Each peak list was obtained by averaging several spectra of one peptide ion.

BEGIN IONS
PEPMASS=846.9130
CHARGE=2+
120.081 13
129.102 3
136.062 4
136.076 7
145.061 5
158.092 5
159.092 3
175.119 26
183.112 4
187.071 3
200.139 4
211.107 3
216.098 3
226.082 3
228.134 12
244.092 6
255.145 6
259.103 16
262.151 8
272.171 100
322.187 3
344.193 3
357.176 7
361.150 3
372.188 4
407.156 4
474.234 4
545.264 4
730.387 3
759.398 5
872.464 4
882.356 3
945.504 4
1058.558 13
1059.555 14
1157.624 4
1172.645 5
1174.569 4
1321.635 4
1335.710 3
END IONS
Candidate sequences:
1. SGNLFDNSVTISADPR, high
Mods: none
Molecular formula: C71H113N21O27
Annotation: 272.171 y2, 175.119 y1, 259.103 b3, 120.081 Imm-F, 228.134 int. NL, 255.145 y2-17, 759.398 y7, 145.061 b2, 158.092 y1-17, 945.504 y9, 372.188 b4, 200.139 int. NL-28, 1321.635 y12, 1174.569 y11, 545.264 y5, 344.193 a4, 187.071 int. AD

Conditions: Organism: Escherichia coli. Dissociation method: HCD.